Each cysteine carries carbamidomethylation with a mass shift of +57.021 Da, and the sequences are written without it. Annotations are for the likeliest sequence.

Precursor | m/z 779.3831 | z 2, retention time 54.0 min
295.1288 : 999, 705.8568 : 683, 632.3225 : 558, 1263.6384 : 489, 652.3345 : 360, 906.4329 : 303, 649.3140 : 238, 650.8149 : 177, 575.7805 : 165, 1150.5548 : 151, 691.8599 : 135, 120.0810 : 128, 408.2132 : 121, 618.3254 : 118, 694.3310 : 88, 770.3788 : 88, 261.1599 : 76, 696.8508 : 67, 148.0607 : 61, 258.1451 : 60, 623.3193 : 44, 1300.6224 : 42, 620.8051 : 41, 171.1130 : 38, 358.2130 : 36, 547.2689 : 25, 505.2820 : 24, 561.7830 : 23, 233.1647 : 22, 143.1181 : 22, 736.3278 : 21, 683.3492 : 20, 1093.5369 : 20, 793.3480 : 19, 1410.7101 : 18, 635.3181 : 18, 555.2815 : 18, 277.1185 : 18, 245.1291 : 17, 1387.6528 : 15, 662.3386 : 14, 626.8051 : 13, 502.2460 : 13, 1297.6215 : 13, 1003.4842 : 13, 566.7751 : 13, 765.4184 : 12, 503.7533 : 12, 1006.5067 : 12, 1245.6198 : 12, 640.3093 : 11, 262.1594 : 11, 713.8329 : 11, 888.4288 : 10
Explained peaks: 148.0607 y1, 295.1288 y2, 408.2132 y3, 555.2815 y4, 652.3345 y5, 765.4184 y6, 1300.6224 y11, 650.8149 y11(2+), 1387.6528 y12, 694.3310 y12(2+), 171.1130 b2, 258.1451 b3, 793.3480 b8, 906.4329 b9, 1003.4842 b10, 502.2460 b10(2+), 1150.5548 b11, 575.7805 b11(2+), 1263.6384 b12, 632.3225 b12(2+), 1410.7101 b13, 705.8568 b13(2+), 277.1185 y2-H2O, 888.4288 b9-H2O, 566.7751 b11-H2O(2+), 1245.6198 b12-H2O, 623.3193 b12-H2O(2+), 696.8508 b13-H2O(2+), 143.1181 a2, 770.3788 p-H2O(2+), 233.1647 FL-CO internal, 245.1291 PF internal, 261.1599 FL internal, 358.2130 LPF internal, 505.2820 PFLF internal, 120.0810 imm(F)
Rank 1: GLSPDGHELPFLFE
Confidence: firm
PTMs: none
Theoretical neutral mass: 1556.7511 Da
Matched intensity: 87%
Cleavages seen: 8 of 13
Order taken from the database: G1-L2, P4-E8

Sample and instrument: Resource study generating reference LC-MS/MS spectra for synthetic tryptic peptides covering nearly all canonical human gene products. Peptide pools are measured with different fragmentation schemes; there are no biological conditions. Recorded for this sample: run type: standard. Fragment ions were generated by HCD. No biological sample was used; the peptides were synthesised.